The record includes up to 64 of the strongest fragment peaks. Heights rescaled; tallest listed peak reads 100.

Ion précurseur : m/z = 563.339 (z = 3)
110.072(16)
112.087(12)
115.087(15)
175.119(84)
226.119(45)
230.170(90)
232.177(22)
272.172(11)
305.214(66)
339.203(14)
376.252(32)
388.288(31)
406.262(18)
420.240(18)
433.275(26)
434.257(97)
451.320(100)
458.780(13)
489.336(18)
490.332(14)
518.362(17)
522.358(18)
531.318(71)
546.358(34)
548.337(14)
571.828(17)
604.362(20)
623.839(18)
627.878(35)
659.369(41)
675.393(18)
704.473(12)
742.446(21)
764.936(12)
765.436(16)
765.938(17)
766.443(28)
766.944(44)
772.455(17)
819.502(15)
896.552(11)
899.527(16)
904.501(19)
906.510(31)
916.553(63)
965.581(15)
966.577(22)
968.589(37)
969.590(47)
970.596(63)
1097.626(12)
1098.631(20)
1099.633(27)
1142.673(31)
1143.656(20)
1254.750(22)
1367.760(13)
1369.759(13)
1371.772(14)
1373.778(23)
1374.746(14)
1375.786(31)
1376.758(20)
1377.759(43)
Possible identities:
  [+304.2071]-EPQLPPK[+304.2071]DR	99%
Mods: a TMTpro tag on the N-terminus and a TMTpro tag on K7; Chemical formula: C63[13C]14H128N16[15N]4O21; Bonds covered: 5 of 8; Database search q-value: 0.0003; Neutral mass: 1686.995 Da; Residues the ladder does not order: P2-Q3, P6-D8
What each peak is:
110.072(16) (?)
112.087(12) (imm(R-NH3))
115.087(15) (?)
175.119(84) (y1)
226.119(45) (?)
230.170(90) (?)
232.177(22) (?)
272.172(11) (?)
305.214(66) (tag ion)
339.203(14) (PQL internal)
376.252(32) (?)
388.288(31) (?)
406.262(18) (a1)
420.240(18) (?)
433.275(26) (?)
434.257(97) (b1)
451.320(100) (?)
458.780(13) (y5++)
489.336(18) (?)
490.332(14) (?)
518.362(17) (?)
522.358(18) (?)
531.318(71) (?)
546.358(34) (?)
548.337(14) (?)
571.828(17) (?)
604.362(20) (?)
623.839(18) (?)
627.878(35) (y8++)
659.369(41) (b3)
675.393(18) (?)
704.473(12) (?)
742.446(21) (PPK[+304.2071]D internal)
764.936(12) (?)
765.436(16) (?)
765.938(17) (?)
766.443(28) (?)
766.944(44) (?)
772.455(17) (b4)
819.502(15) (y4)
896.552(11) (?)
899.527(16) (y5-NH3)
904.501(19) (?)
906.510(31) (?)
916.553(63) (y5)
965.581(15) (?)
966.577(22) (?)
968.589(37) (?)
969.590(47) (?)
970.596(63) (?)
1097.626(12) (?)
1098.631(20) (?)
1099.633(27) (?)
1142.673(31) (?)
1143.656(20) (?)
1254.750(22) (y8)
1367.760(13) (?)
1369.759(13) (?)
1371.772(14) (?)
1373.778(23) (?)
1374.746(14) (?)
1375.786(31) (?)
1376.758(20) (?)
1377.759(43) (?)

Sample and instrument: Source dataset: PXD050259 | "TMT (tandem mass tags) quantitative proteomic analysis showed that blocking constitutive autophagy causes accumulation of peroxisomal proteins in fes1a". The sample comes from Arabidopsis thaliana. Conditions of this sample: material: seedlings; medium: MS solid medium. Digestion enzyme: trypsin. Instrument: Q Exactive HF (fragmentation by HCD).